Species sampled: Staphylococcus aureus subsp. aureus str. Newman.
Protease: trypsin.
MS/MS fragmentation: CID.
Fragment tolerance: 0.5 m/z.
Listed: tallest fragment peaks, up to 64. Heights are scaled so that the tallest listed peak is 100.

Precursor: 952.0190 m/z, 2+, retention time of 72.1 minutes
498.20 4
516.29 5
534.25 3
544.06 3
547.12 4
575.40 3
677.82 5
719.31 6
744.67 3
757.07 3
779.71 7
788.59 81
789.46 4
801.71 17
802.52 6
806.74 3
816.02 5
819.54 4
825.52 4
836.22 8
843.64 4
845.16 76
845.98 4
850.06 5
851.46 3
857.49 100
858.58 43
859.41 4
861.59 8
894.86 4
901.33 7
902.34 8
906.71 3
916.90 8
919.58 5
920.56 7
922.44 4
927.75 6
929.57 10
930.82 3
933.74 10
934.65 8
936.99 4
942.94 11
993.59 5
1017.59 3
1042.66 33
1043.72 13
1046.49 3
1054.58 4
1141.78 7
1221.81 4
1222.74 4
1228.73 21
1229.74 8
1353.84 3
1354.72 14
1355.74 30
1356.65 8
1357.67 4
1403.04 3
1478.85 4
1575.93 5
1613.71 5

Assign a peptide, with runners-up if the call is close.
VDIPSYSVK[Carbamidomethyl]PGQTISVR (confidence 0.90)

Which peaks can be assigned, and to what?
y8 (857.49) | y14²⁺ (788.59) | y15²⁺ (845.16) | y8 13C (858.58) | y9 (1042.66) | y11 (1228.73) | y9 13C (1043.72) | precursor-H2O²⁺ (942.94) | y16²⁺ (902.34) | y11 13C (1229.74) | b8 (861.59) | y10 (1141.78) | y14 (1575.93) | y13 (1478.85) | b9 (1046.49) | y5 (575.40)

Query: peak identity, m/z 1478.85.
It is y13 at m/z 1478.85: the last 13 residues (SYSVKPGQTISVR), charge 1+.